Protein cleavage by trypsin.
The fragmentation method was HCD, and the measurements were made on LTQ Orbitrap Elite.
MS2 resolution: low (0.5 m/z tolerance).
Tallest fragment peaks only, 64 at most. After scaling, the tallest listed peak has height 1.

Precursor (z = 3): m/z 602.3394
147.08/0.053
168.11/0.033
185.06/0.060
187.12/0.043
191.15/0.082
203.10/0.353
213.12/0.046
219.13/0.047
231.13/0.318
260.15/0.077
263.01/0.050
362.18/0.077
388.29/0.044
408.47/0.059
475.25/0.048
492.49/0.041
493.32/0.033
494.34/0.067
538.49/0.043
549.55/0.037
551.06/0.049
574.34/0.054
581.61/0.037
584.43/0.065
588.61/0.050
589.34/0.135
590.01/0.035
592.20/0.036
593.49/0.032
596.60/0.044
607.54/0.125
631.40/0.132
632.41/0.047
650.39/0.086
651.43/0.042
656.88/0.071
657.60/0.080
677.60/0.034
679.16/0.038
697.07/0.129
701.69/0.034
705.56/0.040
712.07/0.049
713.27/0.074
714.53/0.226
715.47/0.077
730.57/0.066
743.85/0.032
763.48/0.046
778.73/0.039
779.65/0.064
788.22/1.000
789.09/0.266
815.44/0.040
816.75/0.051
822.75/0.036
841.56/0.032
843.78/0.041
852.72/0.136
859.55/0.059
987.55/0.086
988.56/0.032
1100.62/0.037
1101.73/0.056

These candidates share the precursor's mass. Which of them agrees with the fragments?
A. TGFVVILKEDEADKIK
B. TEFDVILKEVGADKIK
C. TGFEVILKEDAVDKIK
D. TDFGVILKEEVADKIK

B, peptide TEFDVILKEVGADKIK. b and y ions with a match: 10 for A, 22 for B, 6 for C and 6 for D.

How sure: 99%
Ions assigned:
* 147.08 = y1+
* 203.10 = a2+
* 213.12 = b2-H2O+
* 231.13 = b2+
* 260.15 = y2+
* 388.29 = y3+
* 475.25 = b4-H2O+
* 494.34 = y9++
* 538.49 = b9++
* 551.06 = y10++
* 592.20 = b5+
* 607.54 = y11++ or b11-H2O++
* 631.40 = y6+
* 632.41 = y6+ 13C
* 714.53 = y13++
* 730.57 = y7+
* 788.22 = y14++
* 852.72 = y15++
* 859.55 = y8+
* 987.55 = y9+
* 988.56 = y9+ 13C
* 1100.62 = y10+